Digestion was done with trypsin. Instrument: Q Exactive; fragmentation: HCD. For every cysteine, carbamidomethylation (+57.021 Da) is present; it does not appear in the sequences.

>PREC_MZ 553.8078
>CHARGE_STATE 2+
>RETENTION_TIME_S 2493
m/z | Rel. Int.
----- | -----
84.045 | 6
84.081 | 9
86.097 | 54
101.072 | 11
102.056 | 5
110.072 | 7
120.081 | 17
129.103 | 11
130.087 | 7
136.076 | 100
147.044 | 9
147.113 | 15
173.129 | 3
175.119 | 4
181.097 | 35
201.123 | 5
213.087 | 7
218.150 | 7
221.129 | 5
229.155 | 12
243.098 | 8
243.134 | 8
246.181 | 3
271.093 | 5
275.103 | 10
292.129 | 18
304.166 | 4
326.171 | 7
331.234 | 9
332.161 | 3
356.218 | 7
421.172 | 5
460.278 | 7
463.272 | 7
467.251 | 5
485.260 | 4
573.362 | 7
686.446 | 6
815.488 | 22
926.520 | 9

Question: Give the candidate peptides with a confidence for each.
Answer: YQELLELAK [confident]

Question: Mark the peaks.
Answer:
immonium E-H2O 84.045
immonium K-NH3 84.081
immonium L/I 86.097
immonium Q 101.072
immonium E 102.056
y1-H2O 129.103
y1-NH3 130.087
immonium Y 136.076
y1 147.113
y2-NH3 201.123
y2 218.150
int. EL 243.134
b2-NH3 275.103
b2 292.129
y3 331.234
int. ELL 356.218
b3 421.172
y4 460.278
y8-H2O 2+ 463.272
int. ELLE 485.260
y5 573.362
y6 686.446
y7 815.488
y8-NH3 926.520

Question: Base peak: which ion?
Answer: m/z 136.076 is immonium Y: the immonium ion of tyrosine.

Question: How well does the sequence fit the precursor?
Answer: A theoretical m/z of 553.8082 puts the error at -0.8 ppm.